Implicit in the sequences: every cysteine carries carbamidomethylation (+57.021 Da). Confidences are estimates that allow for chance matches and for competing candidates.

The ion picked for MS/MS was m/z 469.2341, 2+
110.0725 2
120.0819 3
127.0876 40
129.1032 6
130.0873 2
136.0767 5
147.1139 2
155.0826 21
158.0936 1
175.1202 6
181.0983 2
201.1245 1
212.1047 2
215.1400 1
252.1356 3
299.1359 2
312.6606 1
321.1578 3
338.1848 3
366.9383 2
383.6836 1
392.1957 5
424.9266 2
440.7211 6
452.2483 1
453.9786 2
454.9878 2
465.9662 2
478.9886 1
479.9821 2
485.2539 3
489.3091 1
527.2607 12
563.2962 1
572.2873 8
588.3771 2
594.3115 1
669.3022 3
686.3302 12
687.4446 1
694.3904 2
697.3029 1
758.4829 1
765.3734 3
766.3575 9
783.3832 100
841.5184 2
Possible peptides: {"GPPNSFYR": "99%"}
Monoisotopic mass: 936.4454 Da; Precursor mass error: +8.8 ppm; Share of listed intensity explained: 81%; Taxon: Homo sapiens; Stretches of unproven order: none
Explained peaks: {"y1": 175.12, "y2": 338.18, "y3": 485.25, "y4": 572.29, "y5": 686.33, "y6": 783.38, "y6²⁺": 392.20, "y7²⁺": 440.72, "b2": 155.08, "b3": 252.14, "y1-NH3": 158.09, "y2-NH3": 321.16, "y5-NH3": 669.30, "y6-H2O": 765.37, "y6-NH3": 766.36, "y6-NH3²⁺": 383.68, "a2": 127.09, "internal-PN": 212.10, "internal-PNS": 299.14, "immonium F": 120.08, "immonium Y": 136.08}

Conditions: This one is from Homo sapiens. Fragmentation technique: HCD.